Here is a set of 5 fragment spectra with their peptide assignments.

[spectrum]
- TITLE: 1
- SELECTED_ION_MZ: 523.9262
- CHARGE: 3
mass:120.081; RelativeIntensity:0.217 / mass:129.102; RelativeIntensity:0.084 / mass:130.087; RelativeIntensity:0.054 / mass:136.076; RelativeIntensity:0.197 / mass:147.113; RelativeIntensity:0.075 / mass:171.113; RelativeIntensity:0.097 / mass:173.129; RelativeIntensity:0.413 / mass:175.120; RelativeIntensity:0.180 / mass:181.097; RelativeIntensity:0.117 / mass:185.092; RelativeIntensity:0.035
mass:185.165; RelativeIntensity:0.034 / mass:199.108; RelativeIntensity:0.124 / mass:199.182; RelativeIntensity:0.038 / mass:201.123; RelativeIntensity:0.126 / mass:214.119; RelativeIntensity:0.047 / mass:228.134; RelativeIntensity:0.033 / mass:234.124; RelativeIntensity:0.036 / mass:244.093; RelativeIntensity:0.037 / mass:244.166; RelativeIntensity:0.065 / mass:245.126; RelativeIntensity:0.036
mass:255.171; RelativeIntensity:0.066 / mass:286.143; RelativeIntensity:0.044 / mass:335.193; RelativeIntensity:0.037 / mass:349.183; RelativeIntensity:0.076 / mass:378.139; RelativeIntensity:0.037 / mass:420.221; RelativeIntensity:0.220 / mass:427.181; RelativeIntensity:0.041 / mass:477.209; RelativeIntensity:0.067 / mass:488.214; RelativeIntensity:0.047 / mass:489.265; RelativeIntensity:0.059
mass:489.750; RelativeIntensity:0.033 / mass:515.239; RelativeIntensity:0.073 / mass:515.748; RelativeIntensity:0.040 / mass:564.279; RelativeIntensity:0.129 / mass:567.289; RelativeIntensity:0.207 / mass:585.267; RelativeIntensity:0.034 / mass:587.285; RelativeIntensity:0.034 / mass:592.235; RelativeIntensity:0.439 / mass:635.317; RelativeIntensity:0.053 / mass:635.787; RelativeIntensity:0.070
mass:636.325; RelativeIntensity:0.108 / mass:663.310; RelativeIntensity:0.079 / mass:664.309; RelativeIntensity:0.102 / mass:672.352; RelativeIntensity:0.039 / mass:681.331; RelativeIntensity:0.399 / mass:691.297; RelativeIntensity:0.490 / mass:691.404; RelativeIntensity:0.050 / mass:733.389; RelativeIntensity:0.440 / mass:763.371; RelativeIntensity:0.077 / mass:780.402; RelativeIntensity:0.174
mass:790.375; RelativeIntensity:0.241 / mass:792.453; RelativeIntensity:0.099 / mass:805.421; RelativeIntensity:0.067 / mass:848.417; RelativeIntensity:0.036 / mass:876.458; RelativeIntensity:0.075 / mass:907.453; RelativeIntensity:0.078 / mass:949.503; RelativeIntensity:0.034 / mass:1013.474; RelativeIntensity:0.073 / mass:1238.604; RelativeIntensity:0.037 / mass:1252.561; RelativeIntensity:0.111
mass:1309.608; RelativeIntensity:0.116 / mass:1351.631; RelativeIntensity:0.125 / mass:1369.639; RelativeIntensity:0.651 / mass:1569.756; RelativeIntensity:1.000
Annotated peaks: 175.120 y1 +R | 349.183 y3 +SS | 420.221 y4 +A | 567.289 y5 +F | 681.331 y6 +N | 780.402 y7 +V | 378.139 b3 +[+27.9949]-HPD | 477.209 b4 +V | 592.235 b5 +D | 691.297 b6 +V | 790.375 b7 +V | 245.126 y2-NH3 | 663.310 y6-H2O | 664.309 y6-NH3 | 763.371 y7-NH3 | 1569.756 precursor | 427.181 PDVD internal | 120.081 imm(F)
First choice: [+27.9949]-HPDVDVVVNFASSR (prob. 85%)
Mods: formylation on the N-terminus
Taxon: Sordaria macrospora
Measured neutral mass: 1568.757 Da

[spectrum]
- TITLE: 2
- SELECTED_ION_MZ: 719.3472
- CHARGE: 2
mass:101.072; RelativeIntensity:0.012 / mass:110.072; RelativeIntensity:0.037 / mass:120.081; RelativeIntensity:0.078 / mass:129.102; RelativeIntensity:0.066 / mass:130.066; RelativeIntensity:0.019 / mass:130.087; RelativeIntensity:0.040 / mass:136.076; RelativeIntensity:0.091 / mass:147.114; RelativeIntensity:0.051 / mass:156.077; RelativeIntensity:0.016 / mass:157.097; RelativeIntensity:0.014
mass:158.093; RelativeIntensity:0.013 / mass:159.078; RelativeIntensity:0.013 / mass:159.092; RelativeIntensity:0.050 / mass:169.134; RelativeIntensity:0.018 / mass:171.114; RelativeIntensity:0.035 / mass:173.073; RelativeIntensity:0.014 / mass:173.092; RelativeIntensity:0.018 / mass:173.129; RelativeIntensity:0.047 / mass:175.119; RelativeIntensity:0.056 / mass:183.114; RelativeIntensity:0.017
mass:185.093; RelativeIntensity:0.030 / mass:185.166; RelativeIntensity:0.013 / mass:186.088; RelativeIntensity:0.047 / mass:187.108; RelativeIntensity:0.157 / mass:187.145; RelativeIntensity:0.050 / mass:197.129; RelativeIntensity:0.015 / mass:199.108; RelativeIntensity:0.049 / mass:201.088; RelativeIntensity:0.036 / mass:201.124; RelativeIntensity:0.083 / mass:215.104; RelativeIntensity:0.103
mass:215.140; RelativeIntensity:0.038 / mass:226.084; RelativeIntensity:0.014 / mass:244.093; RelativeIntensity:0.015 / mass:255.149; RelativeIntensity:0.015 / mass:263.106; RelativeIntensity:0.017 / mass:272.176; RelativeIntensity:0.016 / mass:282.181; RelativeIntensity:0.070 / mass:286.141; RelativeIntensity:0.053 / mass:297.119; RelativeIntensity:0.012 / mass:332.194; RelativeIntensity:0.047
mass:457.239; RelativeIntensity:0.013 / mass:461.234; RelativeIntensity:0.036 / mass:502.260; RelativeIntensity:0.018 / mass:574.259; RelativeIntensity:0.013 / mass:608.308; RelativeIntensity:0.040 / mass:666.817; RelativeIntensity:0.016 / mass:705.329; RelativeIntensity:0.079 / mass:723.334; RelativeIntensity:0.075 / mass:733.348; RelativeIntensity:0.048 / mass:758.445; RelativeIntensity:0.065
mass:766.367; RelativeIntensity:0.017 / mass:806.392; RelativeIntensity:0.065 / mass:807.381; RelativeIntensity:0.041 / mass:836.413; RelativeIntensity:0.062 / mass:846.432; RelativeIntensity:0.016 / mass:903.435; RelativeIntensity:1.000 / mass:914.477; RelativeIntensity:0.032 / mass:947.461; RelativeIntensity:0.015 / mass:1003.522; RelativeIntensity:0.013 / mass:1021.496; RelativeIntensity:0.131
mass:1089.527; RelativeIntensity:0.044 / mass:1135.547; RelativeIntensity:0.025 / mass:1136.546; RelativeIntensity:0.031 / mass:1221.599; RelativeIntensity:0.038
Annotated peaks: 147.114 y1 +K | 332.194 y3 +GQ | 461.234 y4 +E | 608.308 y5 +F | 723.334 y6 +D | 836.413 y7 +I | 1021.496 y9 +GQ | 215.104 b2 +DV | 286.141 b3 +A | 129.102 y1-H2O | 130.087 y1-NH3 | 705.329 y6-H2O | 187.108 a2 | 101.072 imm(Q) | 120.081 imm(F)
First choice: DVAEGQIDFEGQK selected as M+2 (prob. 99%)
Mods: none
Taxon: Sordaria macrospora
Measured neutral mass: 1436.680 Da (M+2 peak)

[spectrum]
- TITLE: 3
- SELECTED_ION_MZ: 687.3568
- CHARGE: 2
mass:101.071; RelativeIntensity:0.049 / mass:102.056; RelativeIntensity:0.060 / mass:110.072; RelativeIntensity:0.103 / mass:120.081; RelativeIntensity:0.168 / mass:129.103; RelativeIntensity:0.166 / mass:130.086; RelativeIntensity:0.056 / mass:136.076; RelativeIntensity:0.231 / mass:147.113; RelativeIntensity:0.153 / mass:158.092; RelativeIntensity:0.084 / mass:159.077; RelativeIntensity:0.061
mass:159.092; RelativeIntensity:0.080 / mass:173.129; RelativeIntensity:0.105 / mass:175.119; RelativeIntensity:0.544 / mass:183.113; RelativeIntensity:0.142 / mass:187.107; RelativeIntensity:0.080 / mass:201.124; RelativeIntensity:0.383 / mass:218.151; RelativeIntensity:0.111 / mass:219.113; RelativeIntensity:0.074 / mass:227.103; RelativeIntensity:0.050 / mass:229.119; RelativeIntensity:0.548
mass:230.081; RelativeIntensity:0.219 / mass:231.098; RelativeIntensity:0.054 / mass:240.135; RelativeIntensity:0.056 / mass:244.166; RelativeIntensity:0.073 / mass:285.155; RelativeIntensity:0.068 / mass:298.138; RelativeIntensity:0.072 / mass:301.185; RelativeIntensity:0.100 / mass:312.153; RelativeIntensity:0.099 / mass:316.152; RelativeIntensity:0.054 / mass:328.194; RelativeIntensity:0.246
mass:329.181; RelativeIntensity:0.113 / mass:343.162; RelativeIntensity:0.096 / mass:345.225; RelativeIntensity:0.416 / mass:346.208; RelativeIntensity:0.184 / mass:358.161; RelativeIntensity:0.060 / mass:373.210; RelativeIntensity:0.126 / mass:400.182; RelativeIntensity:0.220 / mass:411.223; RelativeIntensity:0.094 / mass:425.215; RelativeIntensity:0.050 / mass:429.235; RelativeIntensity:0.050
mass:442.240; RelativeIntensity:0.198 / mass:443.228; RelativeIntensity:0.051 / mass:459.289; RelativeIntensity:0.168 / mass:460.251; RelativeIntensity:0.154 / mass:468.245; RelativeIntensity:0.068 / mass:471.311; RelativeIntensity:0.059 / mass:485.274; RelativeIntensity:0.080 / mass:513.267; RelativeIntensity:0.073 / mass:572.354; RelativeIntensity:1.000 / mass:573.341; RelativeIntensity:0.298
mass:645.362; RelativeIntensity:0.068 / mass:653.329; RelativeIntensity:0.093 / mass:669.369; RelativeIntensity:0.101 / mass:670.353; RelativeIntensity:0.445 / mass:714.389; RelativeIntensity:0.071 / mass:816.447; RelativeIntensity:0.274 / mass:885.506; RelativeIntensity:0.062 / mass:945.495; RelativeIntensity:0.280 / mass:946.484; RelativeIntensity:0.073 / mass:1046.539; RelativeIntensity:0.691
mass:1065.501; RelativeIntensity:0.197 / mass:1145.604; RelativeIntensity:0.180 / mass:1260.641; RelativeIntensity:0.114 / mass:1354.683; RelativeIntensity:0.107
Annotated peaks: 147.113 y1 +K | 218.151 y2 +A | 346.208 y3 +Q | 459.289 y4 +L | 816.447 y7 +EDL | 945.495 y8 +E | 1046.539 y9 +T | 1145.604 y10 +V | 1260.641 y11 +D | 229.119 b2 +LD | 429.235 b4 +VT | 129.103 y1-H2O | 130.086 y1-NH3 | 329.181 y3-NH3 | 411.223 b4-H2O | 201.124 a2 | 298.138 DVT-H2O internal | 316.152 DVT internal | 358.161 EDL internal | 101.071 imm(Q) | 102.056 imm(E)
First choice: LDVTEEDLLQAK (prob. 99%)
Mods: none
Taxon: Sordaria macrospora
Measured neutral mass: 1372.699 Da

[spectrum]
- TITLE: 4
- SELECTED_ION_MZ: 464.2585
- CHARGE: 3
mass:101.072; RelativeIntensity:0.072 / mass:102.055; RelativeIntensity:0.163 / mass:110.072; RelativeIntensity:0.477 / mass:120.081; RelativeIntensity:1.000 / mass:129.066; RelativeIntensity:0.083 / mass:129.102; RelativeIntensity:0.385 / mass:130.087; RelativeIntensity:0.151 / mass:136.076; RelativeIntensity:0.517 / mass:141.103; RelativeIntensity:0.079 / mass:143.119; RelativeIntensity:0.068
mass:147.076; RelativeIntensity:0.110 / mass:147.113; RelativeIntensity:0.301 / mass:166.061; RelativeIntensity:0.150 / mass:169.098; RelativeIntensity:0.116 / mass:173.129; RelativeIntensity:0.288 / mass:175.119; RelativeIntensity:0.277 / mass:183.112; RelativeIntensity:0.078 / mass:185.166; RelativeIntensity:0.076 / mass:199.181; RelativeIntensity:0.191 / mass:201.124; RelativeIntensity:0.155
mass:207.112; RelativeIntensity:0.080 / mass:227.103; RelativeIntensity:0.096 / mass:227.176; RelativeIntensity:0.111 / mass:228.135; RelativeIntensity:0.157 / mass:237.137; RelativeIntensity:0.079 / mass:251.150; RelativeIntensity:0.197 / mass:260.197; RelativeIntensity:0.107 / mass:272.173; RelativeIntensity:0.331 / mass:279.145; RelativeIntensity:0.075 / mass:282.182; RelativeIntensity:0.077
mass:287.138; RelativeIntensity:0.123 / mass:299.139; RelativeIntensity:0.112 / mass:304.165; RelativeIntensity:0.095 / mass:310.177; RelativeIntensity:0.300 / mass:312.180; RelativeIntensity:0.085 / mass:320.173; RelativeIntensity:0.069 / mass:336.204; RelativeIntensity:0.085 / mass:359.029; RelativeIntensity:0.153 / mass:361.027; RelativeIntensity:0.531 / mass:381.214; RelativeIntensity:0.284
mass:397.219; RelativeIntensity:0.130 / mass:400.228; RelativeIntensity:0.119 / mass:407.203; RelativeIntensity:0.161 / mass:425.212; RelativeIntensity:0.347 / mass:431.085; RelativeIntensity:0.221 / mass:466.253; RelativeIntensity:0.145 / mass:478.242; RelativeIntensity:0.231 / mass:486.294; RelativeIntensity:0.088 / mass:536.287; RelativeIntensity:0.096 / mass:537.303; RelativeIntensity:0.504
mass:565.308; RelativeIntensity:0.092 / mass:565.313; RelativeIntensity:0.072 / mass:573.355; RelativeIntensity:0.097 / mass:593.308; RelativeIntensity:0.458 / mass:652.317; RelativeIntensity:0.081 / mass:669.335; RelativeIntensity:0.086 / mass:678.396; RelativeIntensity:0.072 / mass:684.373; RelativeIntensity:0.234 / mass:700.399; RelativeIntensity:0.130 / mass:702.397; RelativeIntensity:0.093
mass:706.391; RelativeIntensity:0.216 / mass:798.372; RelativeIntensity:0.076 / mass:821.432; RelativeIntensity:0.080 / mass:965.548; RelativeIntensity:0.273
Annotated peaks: 147.113 y1 +K | 310.177 y2 +Y | 381.214 y3 +A | 537.303 y5 +GV | 684.373 y6 +F | 965.548 y9 +PAI | 425.212 b4 | 593.308 b6 +PA | 706.391 b7 +I | 129.102 y1-H2O | 130.087 y1-NH3 | 407.203 b4-H2O | 147.076 a2 | 397.219 a4 | 565.308 a6 | 678.396 a7 | 141.103 PA-CO internal | 169.098 PA internal | 173.129 SL-CO internal | 183.112 SL-H2O internal | 201.124 SL internal | 228.135 GVA internal | 251.150 LH internal | 282.182 PAI internal | 304.165 FGV internal | 110.072 imm(H) | 120.081 imm(F) | 136.076 imm(Y)
First choice: SSLHPAIFGVAYK selected as M+1 (prob. 98%)
Mods: none
Taxon: Sordaria macrospora
Measured neutral mass: 1389.754 Da (M+1 peak)

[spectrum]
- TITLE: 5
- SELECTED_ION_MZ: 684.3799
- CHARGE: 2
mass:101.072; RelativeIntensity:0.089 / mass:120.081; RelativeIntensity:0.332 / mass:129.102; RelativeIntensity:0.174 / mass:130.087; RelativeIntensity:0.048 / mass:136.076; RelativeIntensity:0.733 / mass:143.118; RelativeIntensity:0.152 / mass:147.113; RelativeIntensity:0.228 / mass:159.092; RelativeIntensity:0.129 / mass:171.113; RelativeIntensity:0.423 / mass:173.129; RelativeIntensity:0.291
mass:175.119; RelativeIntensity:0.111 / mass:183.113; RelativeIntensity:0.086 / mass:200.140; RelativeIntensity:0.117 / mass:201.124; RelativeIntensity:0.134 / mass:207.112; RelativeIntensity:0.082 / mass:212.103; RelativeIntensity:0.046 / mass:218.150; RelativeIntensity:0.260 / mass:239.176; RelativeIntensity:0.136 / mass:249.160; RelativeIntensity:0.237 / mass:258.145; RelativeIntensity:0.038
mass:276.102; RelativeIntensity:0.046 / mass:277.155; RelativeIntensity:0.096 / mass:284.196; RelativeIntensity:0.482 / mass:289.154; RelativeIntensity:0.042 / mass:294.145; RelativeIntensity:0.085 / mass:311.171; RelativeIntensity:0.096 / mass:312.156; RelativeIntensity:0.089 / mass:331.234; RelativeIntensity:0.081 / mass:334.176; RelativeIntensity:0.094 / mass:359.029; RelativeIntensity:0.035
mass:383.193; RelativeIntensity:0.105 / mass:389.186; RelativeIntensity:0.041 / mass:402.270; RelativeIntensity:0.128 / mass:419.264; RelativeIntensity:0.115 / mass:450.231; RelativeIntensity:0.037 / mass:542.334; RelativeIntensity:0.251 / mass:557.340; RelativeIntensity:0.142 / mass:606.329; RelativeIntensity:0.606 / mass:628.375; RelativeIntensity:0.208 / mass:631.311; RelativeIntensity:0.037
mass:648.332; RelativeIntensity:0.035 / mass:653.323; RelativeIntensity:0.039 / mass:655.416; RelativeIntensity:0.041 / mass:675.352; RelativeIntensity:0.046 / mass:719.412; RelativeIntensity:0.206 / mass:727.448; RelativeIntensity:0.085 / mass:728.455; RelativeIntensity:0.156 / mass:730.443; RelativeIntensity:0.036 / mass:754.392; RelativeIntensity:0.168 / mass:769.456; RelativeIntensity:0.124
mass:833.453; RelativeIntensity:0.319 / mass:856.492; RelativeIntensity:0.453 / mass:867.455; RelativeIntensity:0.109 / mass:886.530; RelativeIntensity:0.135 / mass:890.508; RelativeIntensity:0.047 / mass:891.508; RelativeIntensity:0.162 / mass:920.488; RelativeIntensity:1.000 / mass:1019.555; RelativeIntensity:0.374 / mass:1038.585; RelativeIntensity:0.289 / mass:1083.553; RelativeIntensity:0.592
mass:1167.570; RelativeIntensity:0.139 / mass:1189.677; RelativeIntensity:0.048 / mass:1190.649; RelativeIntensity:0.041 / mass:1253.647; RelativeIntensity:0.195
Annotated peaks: 147.113 y1 +K | 218.150 y2 +A | 331.234 y3 +I | 402.270 y4 +A | 606.329 y6 +GM[+15.9949] | 719.412 y7 +L | 833.453 y8 +N | 920.488 y9 +S | 1083.553 y10 +Y | 1253.647 y12 +GL | 171.113 b2 +IG | 284.196 b3 +L | 648.332 b6 +YSN | 129.102 y1-H2O | 130.087 y1-NH3 | 200.140 y2-H2O | 201.124 y2-NH3 | 655.416 y7-CH4SO | 769.456 y8-CH4SO | 856.492 y9-CH4SO | 1019.555 y10-CH4SO | 631.311 b6-NH3 | 143.118 a2 | 249.160 LY-CO internal | 276.102 GM[+15.9949]A internal | 277.155 LY internal | 334.176 GLY internal | 389.186 LGM[+15.9949]A internal | 136.076 imm(Y)
First choice: IGLYSNLGM[+15.9949]AIAK selected as M+1 (prob. 99%)
Mods: oxidation on M9
Taxon: Sordaria macrospora
Measured neutral mass: 1366.745 Da (M+1 peak)

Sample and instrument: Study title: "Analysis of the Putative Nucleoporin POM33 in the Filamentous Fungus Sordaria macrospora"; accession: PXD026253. The sample analysed here came from Sordaria macrospora. Cleavage enzyme: trypsin. Instrument = Q Exactive HF. Peaks come from MaxQuant's processed lists, in which most multiply charged fragments are given as 1+.